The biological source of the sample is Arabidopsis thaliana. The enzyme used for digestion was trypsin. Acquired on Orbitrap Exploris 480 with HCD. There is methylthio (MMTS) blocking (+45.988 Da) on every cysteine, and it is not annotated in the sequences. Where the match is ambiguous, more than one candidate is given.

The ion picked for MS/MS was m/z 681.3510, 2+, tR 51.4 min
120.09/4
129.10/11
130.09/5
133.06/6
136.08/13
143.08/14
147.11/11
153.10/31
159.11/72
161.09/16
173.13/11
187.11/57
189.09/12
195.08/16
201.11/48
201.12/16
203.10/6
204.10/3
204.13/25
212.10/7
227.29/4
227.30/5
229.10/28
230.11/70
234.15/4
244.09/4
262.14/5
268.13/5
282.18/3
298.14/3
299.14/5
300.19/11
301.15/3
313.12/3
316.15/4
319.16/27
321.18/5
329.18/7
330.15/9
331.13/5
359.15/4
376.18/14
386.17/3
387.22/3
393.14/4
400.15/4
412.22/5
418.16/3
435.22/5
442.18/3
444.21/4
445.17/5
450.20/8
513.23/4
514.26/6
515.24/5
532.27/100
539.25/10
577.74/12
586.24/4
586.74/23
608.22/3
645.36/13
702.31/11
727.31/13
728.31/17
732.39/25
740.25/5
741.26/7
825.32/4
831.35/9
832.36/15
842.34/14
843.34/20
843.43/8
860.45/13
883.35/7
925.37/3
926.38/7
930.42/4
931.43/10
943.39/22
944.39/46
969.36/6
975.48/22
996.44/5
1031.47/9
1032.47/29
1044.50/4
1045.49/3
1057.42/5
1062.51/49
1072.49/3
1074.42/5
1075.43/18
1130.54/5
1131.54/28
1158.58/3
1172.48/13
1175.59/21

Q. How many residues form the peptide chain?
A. 13 residues in total.

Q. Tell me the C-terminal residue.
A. K (lysine).

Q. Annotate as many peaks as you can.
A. 147.11 (y1) | 234.15 (y2) | 321.18 (y3) | 435.22 (y4) | 532.27 (y5) | 645.36 (y6) | 732.39 (y7) | 860.45 (y8) | 975.48 (y9) | 1062.51 (y10) | 1175.59 (y11) | 187.11 (b2) | 300.19 (b3) | 387.22 (b4) | 129.10 (y1-H2O) | 130.09 (y1-NH3) | 514.26 (y5-H2O) | 515.24 (y5-NH3) | 843.43 (y8-NH3) | 1044.50 (y10-H2O) | 282.18 (b3-H2O) | 159.11 (a2) | 298.14 (int(LSD-H2O)) | 299.14 (int(PNS)) | 313.12 (int(SDQ-H2O)) | 316.15 (int(LSD)) | 329.18 (int(QSL)) | 331.13 (int(SDQ)) | 386.17 (int(PNSS)) | 412.22 (int(SLPN)) | 418.16 (int(SDQS)) | 444.21 (int(LSDQ))

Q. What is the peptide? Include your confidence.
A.
#1 SVLSDQSLPNSSK, probability 0.99

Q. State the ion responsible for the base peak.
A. The identity of the m/z 532.27 peak is y5: the last 5 residues (PNSSK), charge 1+.

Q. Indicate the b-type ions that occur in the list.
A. b2, b3 and b4.

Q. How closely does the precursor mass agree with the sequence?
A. The deviation from the calculated m/z of 681.3490 is +3.0 ppm.